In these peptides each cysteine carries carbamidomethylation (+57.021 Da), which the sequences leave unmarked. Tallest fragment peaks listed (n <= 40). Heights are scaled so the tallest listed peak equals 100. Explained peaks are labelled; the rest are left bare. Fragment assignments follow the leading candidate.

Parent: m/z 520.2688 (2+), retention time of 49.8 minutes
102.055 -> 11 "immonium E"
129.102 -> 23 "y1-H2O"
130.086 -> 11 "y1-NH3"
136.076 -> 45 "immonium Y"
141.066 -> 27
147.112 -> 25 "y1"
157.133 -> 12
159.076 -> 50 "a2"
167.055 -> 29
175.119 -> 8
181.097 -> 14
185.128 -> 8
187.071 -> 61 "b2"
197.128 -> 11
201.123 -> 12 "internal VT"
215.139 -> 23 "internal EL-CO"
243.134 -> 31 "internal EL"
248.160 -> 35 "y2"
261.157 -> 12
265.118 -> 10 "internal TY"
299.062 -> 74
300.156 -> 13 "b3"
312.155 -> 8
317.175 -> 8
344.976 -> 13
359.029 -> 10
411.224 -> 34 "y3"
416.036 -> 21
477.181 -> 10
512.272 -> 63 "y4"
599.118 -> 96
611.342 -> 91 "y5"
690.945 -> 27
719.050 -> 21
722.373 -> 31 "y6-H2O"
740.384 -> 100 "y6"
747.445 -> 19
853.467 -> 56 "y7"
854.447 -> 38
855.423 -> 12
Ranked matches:
- GELEVTYTK	0.99
Monoisotopic mass: 1038.5233 Da | Precursor error: -0.3 ppm | Bond coverage: 7 of 8 | Observed mass: 1038.523 Da | Order not fixed by the main ion series: G1-E2

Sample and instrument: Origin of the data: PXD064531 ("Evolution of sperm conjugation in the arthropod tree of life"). Spermatostyles microdissected from seminal vesicles, sperm removed, solubilised in Laemmli buffer, separated by SDS-PAGE into 4 slices, in-gel trypsin digestion; nanoLC C18 90 min gradient on Orbitrap Fusion Lumos, data-dependent top-20 CID MS/MS. Proteins were cut into peptides with trypsin. Measured on Orbitrap Fusion Lumos.